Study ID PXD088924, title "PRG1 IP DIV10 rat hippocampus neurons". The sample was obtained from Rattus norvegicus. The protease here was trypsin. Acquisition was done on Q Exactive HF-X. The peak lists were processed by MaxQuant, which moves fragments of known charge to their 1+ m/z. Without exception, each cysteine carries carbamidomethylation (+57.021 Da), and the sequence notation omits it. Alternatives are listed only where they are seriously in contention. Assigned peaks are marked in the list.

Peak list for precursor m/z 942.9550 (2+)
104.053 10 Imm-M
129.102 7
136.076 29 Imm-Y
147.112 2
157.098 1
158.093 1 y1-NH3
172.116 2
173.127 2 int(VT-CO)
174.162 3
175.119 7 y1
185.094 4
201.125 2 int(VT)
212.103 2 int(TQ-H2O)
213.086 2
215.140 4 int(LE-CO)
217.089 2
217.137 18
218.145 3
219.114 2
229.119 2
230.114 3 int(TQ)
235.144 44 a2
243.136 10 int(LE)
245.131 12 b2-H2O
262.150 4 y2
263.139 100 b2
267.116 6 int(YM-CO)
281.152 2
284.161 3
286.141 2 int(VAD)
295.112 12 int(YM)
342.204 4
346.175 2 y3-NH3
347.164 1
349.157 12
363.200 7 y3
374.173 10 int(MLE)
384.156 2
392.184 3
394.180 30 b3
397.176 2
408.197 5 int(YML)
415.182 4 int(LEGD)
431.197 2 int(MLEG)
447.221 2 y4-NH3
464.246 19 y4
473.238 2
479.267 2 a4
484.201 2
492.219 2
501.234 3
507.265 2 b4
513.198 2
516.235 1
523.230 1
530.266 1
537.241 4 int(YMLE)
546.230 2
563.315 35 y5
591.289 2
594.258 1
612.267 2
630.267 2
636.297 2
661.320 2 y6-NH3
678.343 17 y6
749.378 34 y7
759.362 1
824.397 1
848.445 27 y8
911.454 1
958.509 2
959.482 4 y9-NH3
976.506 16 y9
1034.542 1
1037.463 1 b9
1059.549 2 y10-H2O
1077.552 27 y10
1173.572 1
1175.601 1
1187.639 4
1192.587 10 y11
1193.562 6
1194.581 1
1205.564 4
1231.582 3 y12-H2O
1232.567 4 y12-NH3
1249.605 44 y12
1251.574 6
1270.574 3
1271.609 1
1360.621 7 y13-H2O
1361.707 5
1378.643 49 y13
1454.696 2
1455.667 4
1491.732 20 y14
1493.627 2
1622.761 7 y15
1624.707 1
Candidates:
* VYMLEGDTQVADVTTSR 0.99
Modified residues: none | Formula: C79H129N21O30S | Bonds covered: 15 of 16 | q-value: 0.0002 | Protein: Fatty acid synthase (Fasn, P12785) | Position in protein: 1067-1083 | Taxon: Rattus norvegicus | Observed mass: 1883.895 Da | Residues the ladder does not order: V1-Y2